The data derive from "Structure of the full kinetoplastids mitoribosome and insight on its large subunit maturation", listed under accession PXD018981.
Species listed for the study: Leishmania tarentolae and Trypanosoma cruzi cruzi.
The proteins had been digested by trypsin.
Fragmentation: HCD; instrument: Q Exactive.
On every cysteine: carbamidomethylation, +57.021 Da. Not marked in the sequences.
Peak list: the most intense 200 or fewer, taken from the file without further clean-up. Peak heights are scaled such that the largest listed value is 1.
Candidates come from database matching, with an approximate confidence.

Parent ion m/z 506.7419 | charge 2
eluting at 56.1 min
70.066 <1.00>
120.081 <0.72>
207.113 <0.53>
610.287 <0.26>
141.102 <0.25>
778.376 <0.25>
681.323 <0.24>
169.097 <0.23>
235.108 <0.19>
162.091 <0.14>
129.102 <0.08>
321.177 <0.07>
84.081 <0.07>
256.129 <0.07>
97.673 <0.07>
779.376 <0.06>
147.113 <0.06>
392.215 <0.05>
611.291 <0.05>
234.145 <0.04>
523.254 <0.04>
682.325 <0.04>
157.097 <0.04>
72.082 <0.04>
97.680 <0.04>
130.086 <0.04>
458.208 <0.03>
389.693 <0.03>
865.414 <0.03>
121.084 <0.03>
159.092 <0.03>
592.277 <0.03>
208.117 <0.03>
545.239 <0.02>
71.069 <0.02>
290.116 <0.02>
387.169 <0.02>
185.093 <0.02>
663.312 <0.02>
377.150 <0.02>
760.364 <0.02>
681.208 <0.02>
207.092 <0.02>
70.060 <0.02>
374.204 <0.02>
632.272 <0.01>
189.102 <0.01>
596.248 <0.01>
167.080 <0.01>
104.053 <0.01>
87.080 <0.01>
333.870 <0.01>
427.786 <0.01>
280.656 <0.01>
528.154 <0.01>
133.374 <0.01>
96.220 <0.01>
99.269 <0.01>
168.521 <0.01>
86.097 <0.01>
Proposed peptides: {"FSPASMASSK": "99%"}
Modifications: none
Error: -0.3 ppm
Bonds covered: 9 of 9
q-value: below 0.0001
Order taken from the database: none
Peak annotations: 70.066 [imm(P)], 120.081 [imm(F)], 207.113 [a2], 610.287 [y6], 141.102 [int(PA-CO)], 778.376 [y8], 681.323 [y7], 169.097 [int(PA)], 235.108 [b2], 129.102 [y1-H2O], 321.177 [y3], 84.081 [imm(K-NH3)], 256.129 [int(SPA)], 779.376 [y8 isotope], 147.113 [y1], 392.215 [y4], 611.291 [y6 isotope], 234.145 [y2], 523.254 [y5], 682.325 [y7 isotope], 157.097 [int(SP-CO)], 130.086 [y1-NH3], 458.208 [int(PASMA)], 389.693 [y8++], 865.414 [y9], 121.084 [imm(F) isotope], 592.277 [y6-H2O], 208.117 [a2 isotope], 545.239 [int(PASMAS)], 71.069 [imm(P) isotope], 290.116 [int(ASM)], 387.169 [int(PASM)], 185.093 [int(SP)], 663.312 [y7-H2O], 377.150 [int(SMAS)], 760.364 [y8-H2O], 374.204 [y4-H2O], 167.080 [int(SP-H2O)], 104.053 [imm(M)]